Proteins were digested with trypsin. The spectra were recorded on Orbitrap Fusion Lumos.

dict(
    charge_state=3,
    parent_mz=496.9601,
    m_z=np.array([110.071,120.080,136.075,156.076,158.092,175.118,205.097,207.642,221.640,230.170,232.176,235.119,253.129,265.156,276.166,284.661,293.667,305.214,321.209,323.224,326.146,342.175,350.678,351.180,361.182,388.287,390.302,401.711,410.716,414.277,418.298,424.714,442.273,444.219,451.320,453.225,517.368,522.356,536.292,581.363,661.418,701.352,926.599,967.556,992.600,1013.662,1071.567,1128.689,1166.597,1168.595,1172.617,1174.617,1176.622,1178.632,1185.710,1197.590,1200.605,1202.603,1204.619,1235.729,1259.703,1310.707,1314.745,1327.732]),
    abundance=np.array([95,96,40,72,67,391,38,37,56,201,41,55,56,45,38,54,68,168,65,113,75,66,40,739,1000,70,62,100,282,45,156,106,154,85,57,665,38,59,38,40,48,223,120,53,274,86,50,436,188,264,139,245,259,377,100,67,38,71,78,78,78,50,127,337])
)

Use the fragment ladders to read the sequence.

The precursor at m/z 496.9601, charge 3+, has a neutral mass of 1487.858 Da.

y-ion ladder, read starting at the C-terminus, from H2O plus a proton (19.018):
y1 175.118: +156.100 = R
y? 361.182: +186.064 = perhaps W, or A + D, or E + G (order unknown)
y? 1071.567: +710.385 = an open gap
Interval from the last y ion to the full peptide (MH+): 417.30 = L/I with the terminal +304.21

b ladder, starting at 1.007 for a proton, read from the N-terminus:
b1 418.298: +417.291 = L/I with the terminal +304.21
b2 581.363: +163.065 = Y
b3 1013.662: +432.299 = K(+304.21)
b4 1128.689: +115.027 = D
b5 1185.710: +57.021 = G
b6 1314.745: +129.035 = E
Beyond the last b ion, up to the whole peptide (MH+, less water): 156.11 = R

For the matched peptide, (tmtpro)-IYK(tmtpro)DGER, the calculated mass is 1487.859 Da. The steps do not tell L from I, so the letters chosen there are not shown by the ladders.

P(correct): 0.95
Fragment assignments: 175.12 [y1 +R], 361.18 [y3 +GE], 1071.57 [y6 +YK(tmtpro)D], 536.29 [y6++], 418.30 [b1 +(tmtpro)-I], 581.36 [b2 +Y], 1013.66 [b3 +K(tmtpro)], 1128.69 [b4 +D], 1185.71 [b5 +G], 1314.75 [b6 +E], 158.09 [y1-NH3], 390.30 [a1], 136.08 [Y immonium], 305.21 [whole tag]